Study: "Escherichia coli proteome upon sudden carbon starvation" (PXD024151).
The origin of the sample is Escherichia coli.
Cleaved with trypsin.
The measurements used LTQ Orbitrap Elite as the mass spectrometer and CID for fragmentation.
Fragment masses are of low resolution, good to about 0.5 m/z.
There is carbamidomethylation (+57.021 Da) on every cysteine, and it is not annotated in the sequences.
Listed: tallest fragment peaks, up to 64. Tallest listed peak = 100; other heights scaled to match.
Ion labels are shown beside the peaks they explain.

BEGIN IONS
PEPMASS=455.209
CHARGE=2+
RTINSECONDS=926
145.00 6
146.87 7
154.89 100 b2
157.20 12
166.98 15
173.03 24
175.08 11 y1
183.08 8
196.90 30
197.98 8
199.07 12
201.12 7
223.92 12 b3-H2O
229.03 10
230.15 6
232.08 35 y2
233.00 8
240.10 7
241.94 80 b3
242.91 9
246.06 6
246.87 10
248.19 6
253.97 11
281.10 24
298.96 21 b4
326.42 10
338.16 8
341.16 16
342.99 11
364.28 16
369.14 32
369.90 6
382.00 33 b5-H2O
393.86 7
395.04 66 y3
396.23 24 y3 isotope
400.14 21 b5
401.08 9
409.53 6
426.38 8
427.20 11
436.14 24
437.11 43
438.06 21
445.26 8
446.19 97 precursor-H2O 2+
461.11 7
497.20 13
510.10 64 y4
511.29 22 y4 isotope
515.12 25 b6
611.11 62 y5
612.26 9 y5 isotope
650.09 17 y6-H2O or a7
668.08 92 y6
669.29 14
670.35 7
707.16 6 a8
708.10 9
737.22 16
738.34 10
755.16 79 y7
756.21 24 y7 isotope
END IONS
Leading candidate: GPSGTDYGR
Reliability: confident
Alternatives: none in contention
Chemical formula: C37H56N12O15
Backbone bonds with an ion: 7 of 8
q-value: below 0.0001
Protein match: Catecholate siderophore receptor Fiu (fiu, Q8X7W7)
Order not fixed by the main ion series: G1-P2